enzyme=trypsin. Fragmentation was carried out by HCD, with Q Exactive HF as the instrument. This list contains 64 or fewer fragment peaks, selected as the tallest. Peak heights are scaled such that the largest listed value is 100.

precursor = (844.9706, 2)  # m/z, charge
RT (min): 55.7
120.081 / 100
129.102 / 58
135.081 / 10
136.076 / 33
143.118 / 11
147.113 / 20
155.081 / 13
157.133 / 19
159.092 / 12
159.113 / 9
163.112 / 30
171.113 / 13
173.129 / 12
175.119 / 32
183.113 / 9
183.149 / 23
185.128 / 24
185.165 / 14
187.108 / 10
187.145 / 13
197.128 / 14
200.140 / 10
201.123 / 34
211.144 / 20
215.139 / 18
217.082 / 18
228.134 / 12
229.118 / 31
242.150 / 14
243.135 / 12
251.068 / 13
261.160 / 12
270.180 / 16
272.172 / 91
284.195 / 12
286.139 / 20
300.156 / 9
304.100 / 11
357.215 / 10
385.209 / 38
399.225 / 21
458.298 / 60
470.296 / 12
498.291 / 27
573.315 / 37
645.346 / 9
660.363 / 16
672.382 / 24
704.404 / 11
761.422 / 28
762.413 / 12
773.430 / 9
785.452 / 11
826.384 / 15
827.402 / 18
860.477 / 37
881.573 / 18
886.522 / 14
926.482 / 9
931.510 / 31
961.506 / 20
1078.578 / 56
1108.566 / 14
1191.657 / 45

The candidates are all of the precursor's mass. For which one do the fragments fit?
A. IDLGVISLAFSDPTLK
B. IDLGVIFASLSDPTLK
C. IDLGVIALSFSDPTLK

Answer: B

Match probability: 90%
Fragment ions:
120.081	Imm-F
129.102	y1-H2O+
147.113	y1+
201.123	a2+
229.118	b2+
270.180	int(LGV)
286.139	int(DLG)
385.209	int(DLGV)
399.225	b4+
458.298	y4+
470.296	a5+
498.291	b5+
573.315	y5+
660.363	y6+
773.430	y7+
860.477	y8+
931.510	y9+
1078.578	y10+
1191.657	y11+